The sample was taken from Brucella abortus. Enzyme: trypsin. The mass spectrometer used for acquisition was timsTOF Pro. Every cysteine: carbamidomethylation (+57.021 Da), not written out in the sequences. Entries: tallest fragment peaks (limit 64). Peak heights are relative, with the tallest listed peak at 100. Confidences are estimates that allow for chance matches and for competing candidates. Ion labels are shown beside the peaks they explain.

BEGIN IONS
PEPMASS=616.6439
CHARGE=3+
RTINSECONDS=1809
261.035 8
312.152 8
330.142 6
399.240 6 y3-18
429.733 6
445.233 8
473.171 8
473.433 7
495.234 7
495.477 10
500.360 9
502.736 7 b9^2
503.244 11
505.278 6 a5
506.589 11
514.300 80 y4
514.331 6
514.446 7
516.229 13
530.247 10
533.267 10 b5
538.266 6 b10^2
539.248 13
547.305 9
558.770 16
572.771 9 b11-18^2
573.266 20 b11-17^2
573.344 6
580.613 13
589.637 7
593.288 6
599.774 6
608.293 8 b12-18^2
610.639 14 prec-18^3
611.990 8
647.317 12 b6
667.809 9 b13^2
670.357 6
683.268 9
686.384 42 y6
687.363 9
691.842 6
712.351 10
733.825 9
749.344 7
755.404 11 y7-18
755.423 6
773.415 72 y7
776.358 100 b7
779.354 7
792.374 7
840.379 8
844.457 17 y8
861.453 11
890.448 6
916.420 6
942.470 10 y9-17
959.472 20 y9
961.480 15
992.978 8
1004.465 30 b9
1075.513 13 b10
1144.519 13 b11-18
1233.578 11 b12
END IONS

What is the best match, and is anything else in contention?
KGAEFNEIDASATPELR (99%)

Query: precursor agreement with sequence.
Theoretical m/z 616.6426; mass error +2.0 ppm.

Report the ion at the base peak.
The ion at m/z 776.358 is b7, corresponding to the first 7 residues (KGAEFNE), charge 1+.

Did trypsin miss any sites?
Missed cleavage count: 1; located after K1.

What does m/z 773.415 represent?
Peak m/z 773.415 -> y7: the last 7 residues (SATPELR), charge 1+.